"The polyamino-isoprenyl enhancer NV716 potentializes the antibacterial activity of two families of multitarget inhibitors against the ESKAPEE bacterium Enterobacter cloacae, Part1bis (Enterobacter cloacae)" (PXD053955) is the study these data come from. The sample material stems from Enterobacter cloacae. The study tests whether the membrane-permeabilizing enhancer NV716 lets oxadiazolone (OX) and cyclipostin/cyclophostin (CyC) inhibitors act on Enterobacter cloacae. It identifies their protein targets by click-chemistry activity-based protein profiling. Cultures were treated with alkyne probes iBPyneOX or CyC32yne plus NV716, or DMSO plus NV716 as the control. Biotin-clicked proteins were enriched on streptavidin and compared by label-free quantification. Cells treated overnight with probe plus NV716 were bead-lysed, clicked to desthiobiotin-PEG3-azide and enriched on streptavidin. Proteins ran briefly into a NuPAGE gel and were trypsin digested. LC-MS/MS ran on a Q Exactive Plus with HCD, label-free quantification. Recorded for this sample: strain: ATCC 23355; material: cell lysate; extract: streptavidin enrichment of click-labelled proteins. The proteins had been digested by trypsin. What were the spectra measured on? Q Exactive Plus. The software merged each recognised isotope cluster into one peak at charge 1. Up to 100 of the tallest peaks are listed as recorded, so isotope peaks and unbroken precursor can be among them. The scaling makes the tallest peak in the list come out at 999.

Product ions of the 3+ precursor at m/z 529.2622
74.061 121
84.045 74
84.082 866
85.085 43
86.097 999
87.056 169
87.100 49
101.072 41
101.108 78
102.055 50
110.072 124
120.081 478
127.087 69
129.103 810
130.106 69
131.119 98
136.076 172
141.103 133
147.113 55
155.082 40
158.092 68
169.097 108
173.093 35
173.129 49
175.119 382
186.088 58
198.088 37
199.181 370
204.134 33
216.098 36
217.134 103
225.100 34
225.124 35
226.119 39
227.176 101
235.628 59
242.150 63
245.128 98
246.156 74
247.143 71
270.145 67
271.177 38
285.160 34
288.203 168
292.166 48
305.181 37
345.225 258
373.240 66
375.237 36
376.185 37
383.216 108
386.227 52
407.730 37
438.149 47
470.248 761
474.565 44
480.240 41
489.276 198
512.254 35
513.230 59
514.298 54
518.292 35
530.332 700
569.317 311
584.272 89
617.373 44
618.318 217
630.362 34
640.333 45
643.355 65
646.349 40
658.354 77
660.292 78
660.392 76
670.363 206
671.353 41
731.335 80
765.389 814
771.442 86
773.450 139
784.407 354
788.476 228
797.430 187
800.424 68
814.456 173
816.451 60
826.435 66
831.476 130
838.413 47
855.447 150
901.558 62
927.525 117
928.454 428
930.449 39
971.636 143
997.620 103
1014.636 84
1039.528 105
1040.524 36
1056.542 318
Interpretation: FPATENAANTVSHAR
ID confidence: 0.99
Mods: none
Molecular formula: C67H104N22O23
Monoisotopic mass: 1584.7645 Da
Mass error: +0.2 ppm
Bond coverage: 10 of 14
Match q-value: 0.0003
Peak annotations: 74.061 [imm. T] | 84.045 [imm. E-H2O] | 87.056 [imm. N] | 102.055 [imm. E] | 110.072 [imm. H] | 120.081 [imm. F] | 158.092 [y1-NH3] | 175.119 [y1] | 217.134 [a2] | 235.628 [y4++] | 245.128 [b2] | 246.156 [y2] | 270.145 [int(PAT)] | 285.160 [y5++] | 383.216 [y3] | 470.248 [y4] | 480.240 [y14+++] | 512.254 [y10-NH3++] | 513.230 [int(PATEN)] | 569.317 [y5] | 584.272 [int(PATENA)] | 670.363 [y6] | 731.335 [b7] | 784.407 [y7] | 838.413 [y8-NH3] | 855.447 [y8]